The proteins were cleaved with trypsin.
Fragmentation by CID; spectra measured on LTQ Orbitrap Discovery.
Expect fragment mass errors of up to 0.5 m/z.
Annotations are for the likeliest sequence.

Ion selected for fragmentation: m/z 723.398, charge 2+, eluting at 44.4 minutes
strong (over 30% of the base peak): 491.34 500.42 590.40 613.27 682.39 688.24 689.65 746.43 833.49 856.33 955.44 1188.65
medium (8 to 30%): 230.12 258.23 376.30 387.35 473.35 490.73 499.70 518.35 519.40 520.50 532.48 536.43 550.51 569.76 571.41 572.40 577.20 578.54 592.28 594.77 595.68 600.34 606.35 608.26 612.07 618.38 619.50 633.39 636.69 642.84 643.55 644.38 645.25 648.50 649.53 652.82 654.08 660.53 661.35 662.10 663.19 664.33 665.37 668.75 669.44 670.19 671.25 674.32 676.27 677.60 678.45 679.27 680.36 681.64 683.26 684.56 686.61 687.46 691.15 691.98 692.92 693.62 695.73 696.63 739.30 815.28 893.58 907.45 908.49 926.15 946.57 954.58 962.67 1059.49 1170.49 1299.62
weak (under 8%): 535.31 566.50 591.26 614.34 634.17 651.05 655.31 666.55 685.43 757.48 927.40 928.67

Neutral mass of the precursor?
Neutral mass = 2 × (m/z − 1.00728) = 1444.781 Da.

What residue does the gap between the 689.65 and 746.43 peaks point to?
The step is 56.78; glycine (G) has residue mass 57.02 and matches it.

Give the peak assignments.
955.44 [b9], 746.43 [y7], 491.34 [y4], 856.33 [b8], 833.49 [y8], 590.40 [y5], 613.27 [b5], 682.39 [b6-H2O], 1188.65 [y11], 689.65 [y6], 500.42 [b4], 1299.62 [b12], 946.57 [y9], 387.35 [b3], 1059.49 [y10], 258.23 [b2], 376.30 [y3], 230.12 [a2 or y2-H2O], 683.26 [b6-H2O+i], 757.48 [b7], 591.26 [y5+i], 614.34 [b5+i], 928.67 [y9-H2O]

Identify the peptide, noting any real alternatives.
- (+57.02)-TVELLSGVVDQTK (0.85)